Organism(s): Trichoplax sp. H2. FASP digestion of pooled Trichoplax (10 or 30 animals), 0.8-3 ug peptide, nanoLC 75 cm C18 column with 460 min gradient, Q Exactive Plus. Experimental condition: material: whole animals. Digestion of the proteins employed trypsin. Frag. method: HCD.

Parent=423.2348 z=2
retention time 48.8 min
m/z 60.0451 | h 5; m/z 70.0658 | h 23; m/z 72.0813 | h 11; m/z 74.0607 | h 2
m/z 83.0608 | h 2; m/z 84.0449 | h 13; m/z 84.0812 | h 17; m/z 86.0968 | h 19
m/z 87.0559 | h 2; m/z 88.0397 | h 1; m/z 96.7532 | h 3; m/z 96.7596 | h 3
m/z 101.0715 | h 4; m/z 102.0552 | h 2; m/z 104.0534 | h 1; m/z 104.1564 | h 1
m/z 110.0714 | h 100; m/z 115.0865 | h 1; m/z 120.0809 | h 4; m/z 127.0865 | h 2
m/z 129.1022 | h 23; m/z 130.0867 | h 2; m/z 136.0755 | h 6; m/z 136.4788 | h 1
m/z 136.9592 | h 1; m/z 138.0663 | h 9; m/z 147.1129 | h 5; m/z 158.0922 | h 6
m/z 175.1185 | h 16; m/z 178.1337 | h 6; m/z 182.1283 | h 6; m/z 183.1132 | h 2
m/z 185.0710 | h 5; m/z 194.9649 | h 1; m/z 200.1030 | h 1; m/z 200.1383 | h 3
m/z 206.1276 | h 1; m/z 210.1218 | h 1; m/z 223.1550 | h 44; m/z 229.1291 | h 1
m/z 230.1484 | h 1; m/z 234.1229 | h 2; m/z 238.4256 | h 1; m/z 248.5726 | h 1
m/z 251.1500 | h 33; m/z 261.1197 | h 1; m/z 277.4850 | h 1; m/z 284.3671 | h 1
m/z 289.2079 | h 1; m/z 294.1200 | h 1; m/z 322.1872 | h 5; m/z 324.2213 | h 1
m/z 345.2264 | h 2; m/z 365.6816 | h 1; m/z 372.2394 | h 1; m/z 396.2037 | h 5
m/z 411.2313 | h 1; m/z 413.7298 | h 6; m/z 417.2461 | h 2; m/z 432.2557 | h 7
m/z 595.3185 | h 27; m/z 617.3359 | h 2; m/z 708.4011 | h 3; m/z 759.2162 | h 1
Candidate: HLYSVAR
Conf.: 99%
Could also be: -
Modified residues: none | Molecular formula: C38H60N12O10 | Share of listed intensity explained: 61% | Cleavages seen: 5 of 6 | Source protein: Aldehyde dehydrogenase domain-containing protein (TRIADDRAFT_23891, B3RW19) | Precursor neutral mass: 844.455 Da | Order taken from the database: V5-A6
Peak identities:
175.1185	y1+
345.2264	y3+
432.2557	y4+
595.3185	y5+
708.4011	y6+
251.1500	b2+
158.0922	y1-NH3+
229.1291	y2-NH3+
396.2037	b3-H2O+
223.1550	a2+
60.0451	Imm-S
72.0813	Imm-V
86.0968	Imm-L/I
110.0714	Imm-H
136.0755	Imm-Y